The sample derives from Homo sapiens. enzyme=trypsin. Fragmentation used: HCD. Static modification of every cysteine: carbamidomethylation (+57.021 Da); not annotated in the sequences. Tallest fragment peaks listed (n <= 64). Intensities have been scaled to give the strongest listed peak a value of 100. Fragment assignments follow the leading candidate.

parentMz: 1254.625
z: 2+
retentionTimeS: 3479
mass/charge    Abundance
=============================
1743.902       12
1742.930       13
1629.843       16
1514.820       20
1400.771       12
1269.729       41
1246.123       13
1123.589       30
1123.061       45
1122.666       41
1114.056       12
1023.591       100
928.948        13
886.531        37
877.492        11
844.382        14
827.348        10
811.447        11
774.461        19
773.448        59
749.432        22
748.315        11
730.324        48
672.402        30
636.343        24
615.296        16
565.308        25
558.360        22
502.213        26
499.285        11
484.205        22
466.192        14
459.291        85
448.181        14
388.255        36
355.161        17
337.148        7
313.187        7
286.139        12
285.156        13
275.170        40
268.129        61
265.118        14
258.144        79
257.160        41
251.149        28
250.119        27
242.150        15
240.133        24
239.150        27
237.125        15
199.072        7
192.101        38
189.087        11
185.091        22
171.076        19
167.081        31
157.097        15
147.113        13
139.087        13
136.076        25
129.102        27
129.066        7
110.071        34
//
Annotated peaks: immonium H at 110.071 | y1-H2O at 129.102 | immonium Y at 136.076 | y1 at 147.113 | int(PS-CO) at 157.097 | int(PS-H2O) at 167.081 | int(ST-H2O) at 171.076 | int(PS) at 185.091 | int(ST) at 189.087 | a2 at 237.125 | int(IQ) at 242.150 | int(HL) at 251.149 | y2-H2O at 257.160 | y2-NH3 at 258.144 | b2 at 265.118 | int(TPS-H2O) at 268.129 | y2 at 275.170 | int(NVA) at 285.156 | int(TPS) at 286.139 | int(AIQ) at 313.187 | y3 at 388.255 | y4 at 459.291 | int(PSTSE) at 502.213 | y5 at 558.360 | int(PSTSEL) at 615.296 | y6 at 672.402 | b7-H2O at 748.315 | y7 at 773.448 | y8 at 886.531 | y9 at 1023.591 | y20-NH3^2 at 1114.056 | y10 at 1122.666 | y11 at 1269.729 | y12 at 1400.771 | y13 at 1514.820 | y14 at 1629.843 | y15 at 1742.930
What it could be:
1) YTPSTSELDNMFVHLTNVAIQK (very high)
Chemical formula: C111H174N28O36S | Explained intensity: 68% | From protein: Polyglutamylase complex subunit TTLL1 (TTLL1, O95922) | Location: 226-247 | Taxon: Homo sapiens | Observed mass: 2507.235 Da